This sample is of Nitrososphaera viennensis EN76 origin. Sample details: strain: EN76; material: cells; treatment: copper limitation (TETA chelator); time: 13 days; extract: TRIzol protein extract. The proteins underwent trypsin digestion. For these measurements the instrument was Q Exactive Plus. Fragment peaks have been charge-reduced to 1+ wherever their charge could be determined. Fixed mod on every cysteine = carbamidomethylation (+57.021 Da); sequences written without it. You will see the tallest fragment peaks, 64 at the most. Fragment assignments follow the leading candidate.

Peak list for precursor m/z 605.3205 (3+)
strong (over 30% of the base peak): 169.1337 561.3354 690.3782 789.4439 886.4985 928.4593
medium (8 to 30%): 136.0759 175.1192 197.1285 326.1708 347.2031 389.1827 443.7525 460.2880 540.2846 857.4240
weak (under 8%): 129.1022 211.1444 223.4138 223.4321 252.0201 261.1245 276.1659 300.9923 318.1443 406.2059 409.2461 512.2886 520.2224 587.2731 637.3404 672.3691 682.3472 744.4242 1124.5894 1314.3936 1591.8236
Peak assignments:
175.1192,y1
276.1659,y2
347.2031,y3
460.2880,y4
561.3354,y5
690.3782,y6
789.4439,y7
886.4985,y8
443.7525,y8++
540.2846,b5
637.3404,b6
857.4240,b8
928.4593,b9
1124.5894,b11
672.3691,y6-H2O
512.2886,a5
169.1337,int PV-CO
197.1285,int PV
211.1444,int PL
261.1245,int PY
318.1443,int PYG
326.1708,int PVE
389.1827,int PYGA
409.2461,int PTPL
136.0759,Imm-Y
Putative peptide: MPTPLPYGAPVETIATR (secure)
PTMs: none
Theoretical neutral mass: 1812.9444 Da
Precursor mass error: -2.6 ppm
Explained intensity: 94%
Bonds covered: 11 of 16
From protein: Large ribosomal subunit protein uL1 (rpl1p, A0A060HL59)
Protein positions: 141-157
Order not shown by the fragments: M1-L5, Y7-G8